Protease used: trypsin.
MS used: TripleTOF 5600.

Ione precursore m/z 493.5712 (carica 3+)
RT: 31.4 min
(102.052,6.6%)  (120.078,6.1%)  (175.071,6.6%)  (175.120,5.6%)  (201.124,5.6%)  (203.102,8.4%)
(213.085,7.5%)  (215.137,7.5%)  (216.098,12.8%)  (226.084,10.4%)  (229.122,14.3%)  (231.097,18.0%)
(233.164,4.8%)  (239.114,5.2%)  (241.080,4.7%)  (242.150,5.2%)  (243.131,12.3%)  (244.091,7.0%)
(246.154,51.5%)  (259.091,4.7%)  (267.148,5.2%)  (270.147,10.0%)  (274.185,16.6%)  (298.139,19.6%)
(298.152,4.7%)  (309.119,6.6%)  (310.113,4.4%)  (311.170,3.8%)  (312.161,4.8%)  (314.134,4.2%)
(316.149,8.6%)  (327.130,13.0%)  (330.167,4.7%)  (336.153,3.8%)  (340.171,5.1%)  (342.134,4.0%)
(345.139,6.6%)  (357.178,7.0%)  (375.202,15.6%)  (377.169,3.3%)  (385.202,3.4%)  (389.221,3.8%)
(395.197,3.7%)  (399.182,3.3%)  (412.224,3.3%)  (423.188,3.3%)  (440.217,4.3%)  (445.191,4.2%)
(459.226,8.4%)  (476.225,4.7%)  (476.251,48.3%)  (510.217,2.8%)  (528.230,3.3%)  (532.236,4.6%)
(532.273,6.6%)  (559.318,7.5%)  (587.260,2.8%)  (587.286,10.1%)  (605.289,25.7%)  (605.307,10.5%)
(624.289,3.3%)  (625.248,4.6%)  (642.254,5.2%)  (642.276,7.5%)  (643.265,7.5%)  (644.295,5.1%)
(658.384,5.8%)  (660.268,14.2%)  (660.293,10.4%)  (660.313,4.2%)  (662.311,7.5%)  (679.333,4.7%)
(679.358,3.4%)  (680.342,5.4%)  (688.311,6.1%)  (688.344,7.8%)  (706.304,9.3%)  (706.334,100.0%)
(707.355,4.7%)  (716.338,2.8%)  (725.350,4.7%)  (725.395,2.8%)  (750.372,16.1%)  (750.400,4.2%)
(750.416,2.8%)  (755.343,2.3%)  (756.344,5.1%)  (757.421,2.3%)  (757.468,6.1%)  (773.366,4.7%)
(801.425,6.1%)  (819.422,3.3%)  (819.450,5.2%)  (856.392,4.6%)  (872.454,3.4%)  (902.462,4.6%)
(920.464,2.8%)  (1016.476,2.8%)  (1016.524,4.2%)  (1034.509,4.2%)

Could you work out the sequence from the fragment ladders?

Precursor m/z 493.5712, charge 3+, neutral mass 1477.692 Da.

y series | from C-terminus | start H2O + H+ (19.018):
y1 175.120: +156.102 = R
y2 246.154: +71.034 = A
y3 375.202: +129.048 = E
y4 476.251: +101.049 = T
y5 605.289: +129.038 = E
y6 706.334: +101.045 = T
y7 819.422: +113.088 = L/I
y8 920.464: +101.042 = T
y9 1034.509: +114.045 = N
End of the y ladder to MH+: 444.19 = a gap of unknown composition

Series: b; read from: N-terminus; start: a proton (1.007):
b ion 316.149: +315.142 = a gap that fits E + W (order open)
b ion 445.191: +129.042 = E
b ion 660.293: +215.102 = a gap that fits N + T, or Q + S (order open)
b ion 773.366: +113.073 = L/I

Together the steps give {315.142}ENTLTETEAR, with each open stretch written as its mass. Each L may be isoleucine.

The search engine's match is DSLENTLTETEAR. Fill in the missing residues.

The gap of 315.142 is DSL, calculated 315.143.
Total: 1477.690 Da calculated, 1477.692 Da from the precursor.

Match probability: 99%
What each peak is:
mz,ion
175.120,y1
246.154,y2
375.202,y3
476.251,y4
605.289,y5
706.334,y6
819.422,y7
920.464,y8
1034.509,y9
316.149,b3
445.191,b4
660.293,b6
773.366,b7
459.226,y4-17
587.286,y5-18
902.462,y8-18
298.139,b3-18
642.276,b6-18
643.265,b6-17
755.343,b7-18
756.344,b7-17
856.392,b8-18
175.071,a2
201.124,internal SL
203.102,internal TE-28
213.085,internal TE-18
215.137,internal TL
216.098,internal NT
226.084,internal EN-18
231.097,internal TE
243.131,internal LE
244.091,internal EN
327.130,internal ENT-18
330.167,internal SLE
345.139,internal ENT
357.178,internal LEN